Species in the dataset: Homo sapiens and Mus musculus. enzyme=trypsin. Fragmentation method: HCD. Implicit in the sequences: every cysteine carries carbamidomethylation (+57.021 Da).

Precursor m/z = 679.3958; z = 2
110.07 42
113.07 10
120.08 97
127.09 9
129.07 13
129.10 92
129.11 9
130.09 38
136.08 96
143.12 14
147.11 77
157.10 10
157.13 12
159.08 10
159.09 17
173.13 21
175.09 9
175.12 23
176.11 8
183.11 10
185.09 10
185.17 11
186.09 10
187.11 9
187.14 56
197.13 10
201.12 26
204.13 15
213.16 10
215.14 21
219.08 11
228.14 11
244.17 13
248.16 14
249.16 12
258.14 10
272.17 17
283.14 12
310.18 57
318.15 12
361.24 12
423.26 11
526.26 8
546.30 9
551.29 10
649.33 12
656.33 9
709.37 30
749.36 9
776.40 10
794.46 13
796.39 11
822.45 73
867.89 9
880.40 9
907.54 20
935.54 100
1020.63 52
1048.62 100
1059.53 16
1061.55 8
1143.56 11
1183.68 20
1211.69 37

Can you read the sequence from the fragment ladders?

The precursor at m/z 679.3958, charge 2+, has a neutral mass of 1356.777 Da.

Start at 19.018 (water plus a proton) and follow the y series from the C-terminus:
y1 147.11: +128.09 = K
y2 310.18: +163.07 = Y
y3 423.26: +113.08 = L/I
Difference between MH+ and the last y ion: 934.52 = a stretch of undetermined residues

For the b series, read from the N-terminus and start from a proton (1.007):
b 546.30: +545.29 = a stretch of undetermined residues
b 709.37: +163.07 = Y
b 822.45: +113.08 = L/I
b 935.54: +113.09 = L/I
b 1048.62: +113.08 = L/I
b 1211.69: +163.07 = Y
Last b ion to MH+ minus water: 128.08 = K

Result: (545.29 Da)YLLLYK, incomplete where a mass is shown. Mass does not tell L from I, so L stands for either.

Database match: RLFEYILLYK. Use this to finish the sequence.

545.29: RLFE, 545.296 by calculation
Total: 1356.781 Da calculated, 1356.777 Da from the precursor.

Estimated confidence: 99%
Explained peaks: {"120.08": "F immonium", "129.10": "y1-18", "129.11": "a1", "130.09": "y1-17", "136.08": "Y immonium", "147.11": "y1", "310.18": "y2", "423.26": "y3", "546.30": "b4", "709.37": "b5", "794.46": "a6", "822.45": "b6", "907.54": "a7", "935.54": "b7", "1020.63": "a8", "1048.62": "b8", "1183.68": "y9-18", "1211.69": "b9"}